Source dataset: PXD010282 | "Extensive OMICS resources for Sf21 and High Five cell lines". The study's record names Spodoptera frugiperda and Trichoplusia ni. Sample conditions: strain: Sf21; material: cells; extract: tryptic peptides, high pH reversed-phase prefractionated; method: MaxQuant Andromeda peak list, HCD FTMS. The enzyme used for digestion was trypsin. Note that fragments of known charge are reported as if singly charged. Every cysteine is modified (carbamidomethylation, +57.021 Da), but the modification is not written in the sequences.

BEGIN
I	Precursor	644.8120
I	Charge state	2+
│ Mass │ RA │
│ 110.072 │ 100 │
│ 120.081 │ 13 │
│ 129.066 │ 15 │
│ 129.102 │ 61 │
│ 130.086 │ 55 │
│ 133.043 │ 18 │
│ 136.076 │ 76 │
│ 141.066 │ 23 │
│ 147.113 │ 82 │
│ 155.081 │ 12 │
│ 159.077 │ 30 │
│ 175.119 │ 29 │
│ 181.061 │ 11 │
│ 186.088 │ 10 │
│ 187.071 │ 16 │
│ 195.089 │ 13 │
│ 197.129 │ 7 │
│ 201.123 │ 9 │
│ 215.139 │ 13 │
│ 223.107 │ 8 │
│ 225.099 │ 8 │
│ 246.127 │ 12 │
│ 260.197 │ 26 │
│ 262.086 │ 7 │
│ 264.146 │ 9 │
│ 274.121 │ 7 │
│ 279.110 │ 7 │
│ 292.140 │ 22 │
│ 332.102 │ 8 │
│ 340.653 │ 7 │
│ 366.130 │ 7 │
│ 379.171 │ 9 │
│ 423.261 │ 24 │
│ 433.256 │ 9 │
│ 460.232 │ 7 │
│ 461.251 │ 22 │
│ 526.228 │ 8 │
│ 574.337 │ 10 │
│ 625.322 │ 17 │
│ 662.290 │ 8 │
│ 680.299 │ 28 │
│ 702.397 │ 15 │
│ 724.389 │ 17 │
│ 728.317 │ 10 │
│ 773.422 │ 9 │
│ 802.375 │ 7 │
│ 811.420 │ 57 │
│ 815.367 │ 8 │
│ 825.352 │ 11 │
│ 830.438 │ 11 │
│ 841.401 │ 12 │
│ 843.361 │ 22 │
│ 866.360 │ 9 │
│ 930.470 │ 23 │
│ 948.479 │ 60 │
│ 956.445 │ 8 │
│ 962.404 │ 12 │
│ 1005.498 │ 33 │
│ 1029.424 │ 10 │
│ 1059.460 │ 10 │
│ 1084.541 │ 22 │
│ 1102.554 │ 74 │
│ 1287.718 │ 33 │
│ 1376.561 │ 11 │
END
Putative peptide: GEPGHSVSDYLK (99%)
Modifications: none
Mass error: -0.1 ppm
Share of listed intensity explained: 64%
Cleavages seen: 9 of 11
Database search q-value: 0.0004
Assigned peaks:
mz,ion
110.072,imm(H)
129.102,y1-H2O
130.086,y1-NH3
136.076,imm(Y)
147.113,y1
155.081,internal-PG
159.077,a2
187.071,b2
195.089,internal-GH
225.099,internal-HS
260.197,y2
292.140,internal-PGH
366.130,internal-SDY
379.171,internal-PGHS
423.261,y3
625.322,y5
724.389,y6
811.420,y7
866.360,b9
930.470,y8-H2O
948.479,y8
1005.498,y9
1029.424,b10
1084.541,y10-H2O
1102.554,y10